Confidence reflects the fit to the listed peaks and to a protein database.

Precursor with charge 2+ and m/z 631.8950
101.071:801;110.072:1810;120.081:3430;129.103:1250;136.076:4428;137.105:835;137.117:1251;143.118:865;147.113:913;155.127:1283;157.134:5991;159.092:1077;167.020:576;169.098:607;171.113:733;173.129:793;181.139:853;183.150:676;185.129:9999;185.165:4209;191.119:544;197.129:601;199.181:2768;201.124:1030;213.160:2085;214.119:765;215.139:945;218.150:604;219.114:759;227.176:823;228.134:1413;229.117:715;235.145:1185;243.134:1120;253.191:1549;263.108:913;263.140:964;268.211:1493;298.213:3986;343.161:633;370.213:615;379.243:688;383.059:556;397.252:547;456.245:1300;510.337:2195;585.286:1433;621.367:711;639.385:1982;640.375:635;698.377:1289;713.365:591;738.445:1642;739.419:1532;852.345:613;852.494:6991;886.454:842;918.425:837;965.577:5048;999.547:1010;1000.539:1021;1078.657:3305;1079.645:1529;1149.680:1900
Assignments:
mz,ion
185.129,b2
852.494,y7
157.134,a2
965.577,y8
298.213,b3
1078.657,y9
199.181,internal LL-CO
510.337,y4
639.385,y5
738.445,y6
268.211,y2
228.134,internal LN
456.245,internal LNVE
155.127,y1
137.117,y1-H2O
243.134,internal EL
201.124,internal VE-CO
215.139,internal EL-CO
227.176,internal LL
214.119,internal NV
229.117,internal VE
621.367,y5-H2O
379.243,y3-H2O
343.161,internal NVE
397.252,y3
Proposed sequence: IALLNVELELK(+8.01)
How sure: very high
Modifications: a heavy SILAC label on K11
Chemical formula: C52[13C]6H103N11[15N]2O17
Calculated monoisotopic mass: 1261.7737 Da
Error: +1.4 ppm
Explained intensity: 55%
Cleavages seen: 9 of 10
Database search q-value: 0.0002
From protein: T-complex protein 1 subunit eta (CCT7, Q99832)
Position in protein: 237-247
Species: Homo sapiens

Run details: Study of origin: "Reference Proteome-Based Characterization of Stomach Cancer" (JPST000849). The sample was taken from Homo sapiens. Sample conditions: strain: SNU-1; material: cells; health: stomach cancer; fraction: fraction 7. Protease: trypsin. Fragmentation by HCD; spectra measured on Q Exactive.